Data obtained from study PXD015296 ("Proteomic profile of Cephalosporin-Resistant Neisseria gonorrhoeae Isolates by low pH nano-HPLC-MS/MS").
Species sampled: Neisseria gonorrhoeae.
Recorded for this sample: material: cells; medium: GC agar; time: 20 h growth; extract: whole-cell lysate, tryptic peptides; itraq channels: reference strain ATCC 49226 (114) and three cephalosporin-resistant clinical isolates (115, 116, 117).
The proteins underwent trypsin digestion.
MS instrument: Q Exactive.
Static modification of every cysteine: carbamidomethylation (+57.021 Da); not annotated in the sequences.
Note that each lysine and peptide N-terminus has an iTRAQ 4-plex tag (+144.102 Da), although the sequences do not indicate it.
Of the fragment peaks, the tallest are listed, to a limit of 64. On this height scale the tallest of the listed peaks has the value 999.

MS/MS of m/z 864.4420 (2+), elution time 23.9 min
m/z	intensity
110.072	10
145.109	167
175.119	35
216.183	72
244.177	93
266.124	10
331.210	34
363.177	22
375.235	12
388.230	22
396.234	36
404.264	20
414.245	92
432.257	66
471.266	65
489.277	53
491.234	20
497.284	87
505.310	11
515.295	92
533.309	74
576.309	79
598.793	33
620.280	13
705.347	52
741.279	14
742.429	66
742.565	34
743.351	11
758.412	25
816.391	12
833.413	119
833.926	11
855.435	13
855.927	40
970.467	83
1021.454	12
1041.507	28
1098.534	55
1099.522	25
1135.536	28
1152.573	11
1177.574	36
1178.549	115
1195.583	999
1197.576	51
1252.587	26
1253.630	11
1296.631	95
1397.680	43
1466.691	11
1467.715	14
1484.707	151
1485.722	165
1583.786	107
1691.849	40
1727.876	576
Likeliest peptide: VSTTPGAHQESNSIR (99%)
Mass error: -1.5 ppm
Intensity explained: 85%
Backbone bonds with an ion: 13 of 14
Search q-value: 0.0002
Labelled peaks:
110.072 → imm H
145.109 → intact tag
175.119 → y1
216.183 → a1
244.177 → b1
266.124 → HQ internal
331.210 → b2
363.177 → PGAH internal
375.235 → y3
404.264 → a3
414.245 → b3-H2O
432.257 → b3
471.266 → y4-H2O
489.277 → y4
491.234 → PGAHQ internal
505.310 → a4
515.295 → b4-H2O
533.309 → b4
576.309 → y5
620.280 → PGAHQE internal
705.347 → y6
758.412 → b7
816.391 → y7-NH3
833.413 → y7
855.435 → prec-H2O^2
855.927 → prec-NH3^2
970.467 → y8
1041.507 → y9
1098.534 → y10
1152.573 → b10
1177.574 → y11-H2O
1178.549 → y11-NH3
1195.583 → y11
1296.631 → y12
1397.680 → y13
1466.691 → y14-H2O
1484.707 → y14
1485.722 → y14 isotope
1727.876 → prec